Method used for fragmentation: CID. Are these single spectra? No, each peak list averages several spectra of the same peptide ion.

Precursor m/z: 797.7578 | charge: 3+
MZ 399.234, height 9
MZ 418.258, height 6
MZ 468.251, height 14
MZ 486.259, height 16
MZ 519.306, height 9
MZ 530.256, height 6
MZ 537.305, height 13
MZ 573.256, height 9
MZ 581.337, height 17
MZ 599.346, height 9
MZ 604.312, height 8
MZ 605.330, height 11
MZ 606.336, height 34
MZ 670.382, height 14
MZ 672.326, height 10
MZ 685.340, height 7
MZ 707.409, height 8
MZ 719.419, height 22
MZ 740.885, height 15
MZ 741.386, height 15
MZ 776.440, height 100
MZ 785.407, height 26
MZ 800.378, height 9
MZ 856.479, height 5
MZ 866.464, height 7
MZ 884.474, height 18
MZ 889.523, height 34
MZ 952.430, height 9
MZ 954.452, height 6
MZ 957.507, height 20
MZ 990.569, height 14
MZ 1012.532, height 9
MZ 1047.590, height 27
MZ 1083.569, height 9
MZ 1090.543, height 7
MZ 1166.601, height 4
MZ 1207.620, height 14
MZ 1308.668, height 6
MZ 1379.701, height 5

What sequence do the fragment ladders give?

At charge 3+, a precursor m/z of 797.7578 gives a neutral mass of 2390.252 Da.

y ions, from the C-terminus, starting at water plus a proton (19.018):
y ion 418.258: +399.240 = residues left unassigned
y ion 519.306: +101.048 = T
y ion 606.336: +87.030 = S
y ion 719.419: +113.083 = L/I
y ion 776.440: +57.021 = G
y ion 889.523: +113.083 = L/I
y ion 990.569: +101.046 = T
y ion 1047.590: +57.021 = G
y ion 1207.620: +160.030 = maybe C + G; order not shown
y ion 1308.668: +101.048 = T
y ion 1379.701: +71.033 = A
Remaining mass between the last y ion and MH+: 1011.56 = residues left unassigned

b series | from N-terminus | start H+ (1.007):
b ion 399.234: +398.227 = residues left unassigned
b ion 486.259: +87.025 = S
b ion 599.346: +113.087 = L/I
b ion 670.382: +71.036 = A
b ion 785.407: +115.025 = D
b ion 884.474: +99.067 = V
b ion 1012.532: +128.058 = Q
b ion 1083.569: +71.037 = A

These singly charged ions give only part of the sequence: [398.227]SLADVQAT[160.030]GTLGLST[399.240]. Any L could be I.

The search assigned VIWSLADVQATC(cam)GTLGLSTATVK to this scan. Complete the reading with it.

Gap 398.227 -> VIW (398.232)
Gap 160.030 -> C(cam) (160.031)
Gap 399.240 -> ATVK (399.248)
Whole peptide: calculated 2390.252 Da, measured 2390.252.

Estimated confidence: 99%
Fragment ions: y(8) at 776.440 | y(9) at 889.523 | y(6) at 606.336 | y(11) at 1047.590 | b(7) at 785.407 | y(7) at 719.419 | b(8) at 884.474 | b(5)-H2O at 581.337 | b(4) at 486.259 | y(12) at 1207.620 | b(4)-H2O at 468.251 | y(10) at 990.569 | b(6) at 670.382 | b(10) at 1083.569 | y(5) at 519.306 | b(3) at 399.234 | b(9) at 1012.532 | b(5) at 599.346 | y(12)^2 at 604.312 | b(8)-H2O at 866.464 | y(13) at 1308.668 | y(4) at 418.258 | a(8) at 856.479 | y(14) at 1379.701 | b(11)-H2O at 1166.601